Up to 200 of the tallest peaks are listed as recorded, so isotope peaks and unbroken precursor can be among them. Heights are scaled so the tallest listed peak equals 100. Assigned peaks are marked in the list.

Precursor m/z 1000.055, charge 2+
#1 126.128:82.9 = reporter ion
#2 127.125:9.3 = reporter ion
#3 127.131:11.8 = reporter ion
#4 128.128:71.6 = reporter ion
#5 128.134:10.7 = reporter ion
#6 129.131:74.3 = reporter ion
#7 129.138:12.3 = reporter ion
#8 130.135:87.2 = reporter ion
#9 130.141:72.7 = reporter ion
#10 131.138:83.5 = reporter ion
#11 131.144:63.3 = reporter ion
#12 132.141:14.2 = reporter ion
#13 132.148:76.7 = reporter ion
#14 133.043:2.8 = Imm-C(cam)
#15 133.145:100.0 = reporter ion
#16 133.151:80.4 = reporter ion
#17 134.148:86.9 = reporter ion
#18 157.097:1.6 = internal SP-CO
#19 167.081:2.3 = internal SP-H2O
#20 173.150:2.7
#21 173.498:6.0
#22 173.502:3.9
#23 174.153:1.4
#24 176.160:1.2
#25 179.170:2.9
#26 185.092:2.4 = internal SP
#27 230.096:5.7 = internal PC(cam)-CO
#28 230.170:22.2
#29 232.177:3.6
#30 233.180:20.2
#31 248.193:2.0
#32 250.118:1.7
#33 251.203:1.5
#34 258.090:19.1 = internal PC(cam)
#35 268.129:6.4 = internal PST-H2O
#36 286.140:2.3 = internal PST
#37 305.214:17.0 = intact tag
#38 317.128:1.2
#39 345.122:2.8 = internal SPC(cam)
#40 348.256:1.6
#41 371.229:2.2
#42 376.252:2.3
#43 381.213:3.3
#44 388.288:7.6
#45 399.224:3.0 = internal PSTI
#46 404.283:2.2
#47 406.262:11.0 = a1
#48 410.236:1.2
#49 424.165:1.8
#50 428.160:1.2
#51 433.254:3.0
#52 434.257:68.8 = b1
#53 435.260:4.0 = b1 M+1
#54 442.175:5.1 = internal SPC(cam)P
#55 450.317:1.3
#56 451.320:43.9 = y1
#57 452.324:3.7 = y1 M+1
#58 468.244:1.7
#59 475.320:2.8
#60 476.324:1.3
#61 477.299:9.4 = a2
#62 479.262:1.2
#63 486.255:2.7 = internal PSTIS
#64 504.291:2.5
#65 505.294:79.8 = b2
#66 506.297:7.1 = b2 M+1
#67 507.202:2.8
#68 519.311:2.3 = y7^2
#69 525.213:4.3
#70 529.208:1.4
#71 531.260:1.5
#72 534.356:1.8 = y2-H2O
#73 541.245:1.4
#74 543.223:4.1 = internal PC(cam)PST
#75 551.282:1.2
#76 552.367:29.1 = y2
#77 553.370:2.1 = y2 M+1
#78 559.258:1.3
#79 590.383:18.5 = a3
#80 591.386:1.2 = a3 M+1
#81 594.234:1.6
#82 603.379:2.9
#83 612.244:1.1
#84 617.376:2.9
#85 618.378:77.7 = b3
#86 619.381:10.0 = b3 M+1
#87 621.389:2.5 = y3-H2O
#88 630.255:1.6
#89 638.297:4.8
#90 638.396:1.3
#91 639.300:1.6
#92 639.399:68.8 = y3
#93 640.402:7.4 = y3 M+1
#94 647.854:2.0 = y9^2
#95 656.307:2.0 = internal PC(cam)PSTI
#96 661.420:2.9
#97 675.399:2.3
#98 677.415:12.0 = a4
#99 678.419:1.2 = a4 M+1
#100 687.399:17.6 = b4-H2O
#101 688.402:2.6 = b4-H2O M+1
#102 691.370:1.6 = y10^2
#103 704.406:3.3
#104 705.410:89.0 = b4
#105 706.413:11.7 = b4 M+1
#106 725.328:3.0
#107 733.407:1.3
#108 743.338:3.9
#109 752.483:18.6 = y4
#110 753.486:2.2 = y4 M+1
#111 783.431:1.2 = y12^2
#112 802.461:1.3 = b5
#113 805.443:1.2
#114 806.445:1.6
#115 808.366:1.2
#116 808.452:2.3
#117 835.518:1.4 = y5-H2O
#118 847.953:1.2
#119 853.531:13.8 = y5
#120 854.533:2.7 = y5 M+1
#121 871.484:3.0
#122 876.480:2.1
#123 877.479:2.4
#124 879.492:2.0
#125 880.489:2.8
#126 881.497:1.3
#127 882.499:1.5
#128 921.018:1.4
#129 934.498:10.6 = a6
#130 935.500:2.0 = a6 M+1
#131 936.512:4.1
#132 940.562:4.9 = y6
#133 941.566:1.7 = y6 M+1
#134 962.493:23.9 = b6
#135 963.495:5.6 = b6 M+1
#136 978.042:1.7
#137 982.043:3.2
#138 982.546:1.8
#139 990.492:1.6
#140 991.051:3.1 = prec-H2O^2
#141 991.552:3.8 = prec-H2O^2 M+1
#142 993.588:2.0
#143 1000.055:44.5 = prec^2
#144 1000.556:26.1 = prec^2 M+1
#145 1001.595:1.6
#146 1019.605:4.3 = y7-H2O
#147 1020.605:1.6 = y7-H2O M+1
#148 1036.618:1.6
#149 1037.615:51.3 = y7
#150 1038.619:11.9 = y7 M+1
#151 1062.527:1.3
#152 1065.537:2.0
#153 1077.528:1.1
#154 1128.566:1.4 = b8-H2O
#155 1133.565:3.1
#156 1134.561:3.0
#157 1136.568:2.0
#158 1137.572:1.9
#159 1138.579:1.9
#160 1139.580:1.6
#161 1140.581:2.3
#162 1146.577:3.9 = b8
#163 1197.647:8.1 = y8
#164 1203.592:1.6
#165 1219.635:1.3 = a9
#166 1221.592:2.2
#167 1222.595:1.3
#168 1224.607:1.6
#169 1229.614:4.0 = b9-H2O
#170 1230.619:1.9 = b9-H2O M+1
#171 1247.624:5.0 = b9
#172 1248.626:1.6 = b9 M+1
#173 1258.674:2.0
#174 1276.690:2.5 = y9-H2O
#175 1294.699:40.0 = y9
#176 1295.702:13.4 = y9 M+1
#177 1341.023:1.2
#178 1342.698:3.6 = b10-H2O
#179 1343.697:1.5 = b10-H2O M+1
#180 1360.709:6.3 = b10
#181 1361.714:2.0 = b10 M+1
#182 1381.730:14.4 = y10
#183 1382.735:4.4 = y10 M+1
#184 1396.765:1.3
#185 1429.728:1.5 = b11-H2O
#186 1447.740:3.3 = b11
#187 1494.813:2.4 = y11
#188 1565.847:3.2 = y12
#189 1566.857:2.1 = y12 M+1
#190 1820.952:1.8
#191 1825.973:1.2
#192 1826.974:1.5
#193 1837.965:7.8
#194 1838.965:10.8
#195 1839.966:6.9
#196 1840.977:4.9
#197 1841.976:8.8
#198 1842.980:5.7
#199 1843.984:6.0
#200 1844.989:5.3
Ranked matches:
1) (tmtpro)-EALSPC(cam)PSTISTK(tmtpro) (99%)
Modified residues: a TMTpro tag on the N-terminus, carbamidomethylation on C6 and a TMTpro tag on K13
Calculated mass: 1998.0953 Da
Share of listed intensity explained: 87%
Backbone bonds with an ion: 12 of 12
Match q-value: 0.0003
Observed mass: 1998.095 Da

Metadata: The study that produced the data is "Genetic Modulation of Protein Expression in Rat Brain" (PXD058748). The sample analysed here came from Rattus norvegicus. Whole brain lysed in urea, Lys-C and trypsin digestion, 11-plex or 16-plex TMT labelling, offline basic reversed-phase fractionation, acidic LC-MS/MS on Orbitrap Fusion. Sample conditions: material: whole brain. The digestion used trypsin. Fragmentation was carried out by HCD, with Orbitrap Fusion as the instrument.